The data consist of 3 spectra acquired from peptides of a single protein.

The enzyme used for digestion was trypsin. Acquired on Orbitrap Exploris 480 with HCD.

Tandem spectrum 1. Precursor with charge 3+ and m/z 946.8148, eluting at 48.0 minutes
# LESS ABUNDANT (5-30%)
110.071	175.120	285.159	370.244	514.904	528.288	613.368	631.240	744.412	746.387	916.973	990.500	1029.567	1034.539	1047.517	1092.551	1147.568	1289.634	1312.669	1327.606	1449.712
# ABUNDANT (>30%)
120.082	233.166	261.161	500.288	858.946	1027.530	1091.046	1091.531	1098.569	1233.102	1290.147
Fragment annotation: {"175.120": "y1", "500.288": "y4", "613.368": "y5", "744.412": "y6", "1027.530": "y9", "1098.569": "y10", "1312.669": "y12", "1449.712": "y13", "858.946": "y16^2", "1047.517": "y19^2", "1147.568": "y21^2", "1233.102": "y23^2", "1289.634": "y24^2", "261.161": "b2", "990.500": "b19^2", "528.288": "b5-17", "233.166": "a2", "285.159": "internal-LGN", "110.071": "Imm-H", "120.082": "Imm-F"}
Proposed peptide: FILGNLSDFDPAVHDVAPADMLPLDR
ID confidence: confident, 99%

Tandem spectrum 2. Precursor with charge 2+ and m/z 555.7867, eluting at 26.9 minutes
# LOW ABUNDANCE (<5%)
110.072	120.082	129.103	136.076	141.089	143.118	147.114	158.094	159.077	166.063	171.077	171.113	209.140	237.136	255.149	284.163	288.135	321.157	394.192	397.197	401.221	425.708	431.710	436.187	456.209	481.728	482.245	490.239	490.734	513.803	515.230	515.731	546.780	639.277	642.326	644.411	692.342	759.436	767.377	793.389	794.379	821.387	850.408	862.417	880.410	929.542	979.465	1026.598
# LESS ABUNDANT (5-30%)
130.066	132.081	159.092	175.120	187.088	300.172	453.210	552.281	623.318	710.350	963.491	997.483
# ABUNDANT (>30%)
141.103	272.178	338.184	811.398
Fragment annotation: {"175.120": "y1", "338.184": "y2", "453.210": "y3", "552.281": "y4", "623.318": "y5", "710.350": "y6", "811.398": "y7", "997.483": "y8", "300.172": "b2", "401.221": "b3", "158.094": "y1-17", "321.157": "y2-17", "436.187": "y3-17", "692.342": "y6-18", "793.389": "y7-18", "794.379": "y7-17", "397.197": "y7-18^2", "979.465": "y8-18", "490.239": "y8-18^2", "490.734": "y8-17^2", "272.178": "a2", "546.780": "precursor-18^2", "143.118": "internal-AV-28", "159.077": "internal-SA", "171.113": "internal-AV", "288.135": "internal-WT", "136.076": "Imm-Y", "159.092": "Imm-W"}
Proposed peptide: LWTSAVDYR
ID confidence: confident, 99%
Another precursor seems to contribute: VHIYEPGLDELVKR/3 at m/z 556.65, with b2 237.136, b5 642.326, y5 644.411, y6 759.436, y8 929.542, y9 1026.598

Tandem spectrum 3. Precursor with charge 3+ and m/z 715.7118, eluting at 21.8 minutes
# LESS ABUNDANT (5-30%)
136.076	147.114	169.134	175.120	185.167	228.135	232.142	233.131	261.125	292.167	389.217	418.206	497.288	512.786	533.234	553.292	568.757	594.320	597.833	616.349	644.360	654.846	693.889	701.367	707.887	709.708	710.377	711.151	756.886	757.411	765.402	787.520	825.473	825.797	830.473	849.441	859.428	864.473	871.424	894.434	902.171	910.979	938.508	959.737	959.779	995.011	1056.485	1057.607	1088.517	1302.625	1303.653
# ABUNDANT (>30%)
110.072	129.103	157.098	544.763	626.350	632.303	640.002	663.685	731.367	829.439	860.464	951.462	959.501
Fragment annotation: {"175.120": "y1", "232.142": "y2", "418.206": "y4", "533.234": "y5", "632.303": "y6", "731.367": "y7", "894.434": "y8", "951.462": "y9", "1088.517": "y10", "544.763": "y10^2", "701.367": "y13^2", "765.402": "y14^2", "829.439": "y15^2", "910.979": "y16^2", "959.501": "y17^2", "640.002": "y17^3", "995.011": "y18^2", "663.685": "y18^3", "157.098": "b2", "228.135": "b3", "616.349": "b6", "1057.607": "b10", "597.833": "b11^2", "626.350": "b12^2", "707.887": "b13^2", "757.411": "b14^2", "864.473": "b16^2", "756.886": "y14-17^2", "825.473": "b8-18", "129.103": "a2", "709.708": "precursor-18^3", "233.131": "internal-PY-28", "261.125": "internal-PY", "292.167": "internal-YK", "389.217": "internal-PYK", "110.072": "Imm-H", "136.076": "Imm-Y"}
Proposed peptide: GVAPYKQVLTHGYVVDGEGR
ID confidence: confident, 99%

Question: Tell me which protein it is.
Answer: Isoleucine--tRNA ligase (ileS, A0A4P6HQX8, Solidesulfovibrio carbinolicus).

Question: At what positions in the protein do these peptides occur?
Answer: GVAPYKQVLTHGYVVDGEGR (589-608), LWTSAVDYR (634-642), FILGNLSDFDPAVHDVAPADMLPLDR (668-693).

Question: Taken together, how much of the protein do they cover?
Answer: 6% of the protein: 55 of 940 residues.